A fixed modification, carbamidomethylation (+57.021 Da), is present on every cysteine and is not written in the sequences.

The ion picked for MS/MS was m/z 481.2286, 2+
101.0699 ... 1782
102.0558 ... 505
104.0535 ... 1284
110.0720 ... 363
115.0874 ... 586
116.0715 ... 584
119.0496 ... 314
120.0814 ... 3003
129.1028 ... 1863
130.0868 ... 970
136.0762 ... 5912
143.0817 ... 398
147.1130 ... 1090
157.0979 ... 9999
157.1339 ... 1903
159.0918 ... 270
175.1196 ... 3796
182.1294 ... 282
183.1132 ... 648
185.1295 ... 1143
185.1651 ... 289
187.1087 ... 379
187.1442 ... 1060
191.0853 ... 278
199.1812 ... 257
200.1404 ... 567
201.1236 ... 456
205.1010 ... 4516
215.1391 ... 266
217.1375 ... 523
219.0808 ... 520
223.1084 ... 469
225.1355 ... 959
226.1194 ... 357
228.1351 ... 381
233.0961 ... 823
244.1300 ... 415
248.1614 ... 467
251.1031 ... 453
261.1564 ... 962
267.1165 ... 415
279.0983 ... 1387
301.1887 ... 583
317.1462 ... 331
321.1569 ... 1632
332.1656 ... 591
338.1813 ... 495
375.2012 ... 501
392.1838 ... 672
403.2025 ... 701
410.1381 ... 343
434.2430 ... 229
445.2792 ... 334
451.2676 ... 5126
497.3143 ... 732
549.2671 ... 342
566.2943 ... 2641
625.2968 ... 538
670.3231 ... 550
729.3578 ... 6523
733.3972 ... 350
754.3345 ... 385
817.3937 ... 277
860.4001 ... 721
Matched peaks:
Imm-M: 104.0535
Imm-Y: 136.0762
y(1): 175.1196
a(2): 205.1010
b(2): 233.0961
YD-CO internal: 251.1031
YD internal: 279.0983
y(2)-NH3: 321.1569
y(2): 338.1813
YDL internal: 392.1838
MYD internal: 410.1381
y(3)-NH3: 434.2430
y(3): 451.2676
y(4)-NH3: 549.2671
y(4): 566.2943
y(5): 729.3578
y(6): 860.4001
Candidate sequences:
* TMYDLYR (confidence 0.99)
Modifications: none
Monoisotopic mass: 960.4375 Da
From protein: FAD-binding PCMH-type domain-containing protein (HMPREF9195_01991, A0AA87NL15)
Position in protein: 110-116
Residues the ladder does not order: none

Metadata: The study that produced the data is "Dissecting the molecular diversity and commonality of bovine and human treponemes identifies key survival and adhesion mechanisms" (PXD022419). Recorded for this sample: organism: Treponema sp. T19; material: cell pellet. Digestion of the proteins employed trypsin. Mass spectrometer: Q Exactive.